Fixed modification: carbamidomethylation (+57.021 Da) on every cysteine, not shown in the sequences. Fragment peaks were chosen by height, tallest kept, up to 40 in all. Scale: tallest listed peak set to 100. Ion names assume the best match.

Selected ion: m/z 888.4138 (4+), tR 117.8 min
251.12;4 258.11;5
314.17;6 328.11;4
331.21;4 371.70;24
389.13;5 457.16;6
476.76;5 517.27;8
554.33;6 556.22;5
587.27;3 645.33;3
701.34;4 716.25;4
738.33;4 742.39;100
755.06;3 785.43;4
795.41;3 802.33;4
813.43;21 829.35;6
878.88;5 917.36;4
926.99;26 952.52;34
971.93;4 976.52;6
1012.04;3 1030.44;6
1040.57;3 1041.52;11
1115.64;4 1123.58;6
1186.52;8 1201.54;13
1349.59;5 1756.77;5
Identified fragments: 258.11 int. ADA, 328.11 int. PDD, 331.21 y(3), 371.70 y(7)^2, 389.13 int. PMC, 457.16 int. PDDE, 476.76 y(9)^2, 517.27 y(5), 556.22 int. PDDEV, 645.33 y(6), 742.39 y(7), 785.43 a(7), 795.41 b(7)-H2O, 813.43 b(7), 829.35 b(14)^2, 878.88 b(15)^2, 952.52 y(9), 971.93 b(16)^2, 1041.52 b(9), 1123.58 y(11), 1201.54 b(10), 1756.77 b(15)
Leading candidate: IIHTQGYPMCPDDEVWVADAEGNPLPQGEVGR
Est. probability: 0.90
Other contenders: -
Modified residues: only the fixed ones
Calculated monoisotopic mass: 3549.6293 Da
Precursor mass error: -0.9 ppm
Intensity explained: 73%
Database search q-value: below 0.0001
Protein: Enterobactin synthase component E (entE, Q8XBV3)
Taxon: Escherichia coli
Observed mass: 3549.626 Da
Order taken from the database: I1-Y7, P8-M9, P11-E14, V17-E21, G22-N23, P24-L25, G28-E29, V30-R32

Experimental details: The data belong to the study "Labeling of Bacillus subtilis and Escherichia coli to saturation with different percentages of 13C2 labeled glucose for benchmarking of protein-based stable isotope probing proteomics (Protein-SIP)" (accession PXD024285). The study's record names Escherichia coli and Bacillus subtilis subsp. subtilis 6051-HGW. Sample details: strain: K12; material: cells; medium: M9 minimal medium with glucose; treatment: glucose-2-13C labeling; dose: 0% 13C2 glucose (natural abundance). Protease used: trypsin. Precursors were fragmented using HCD; instrument: Q Exactive Plus.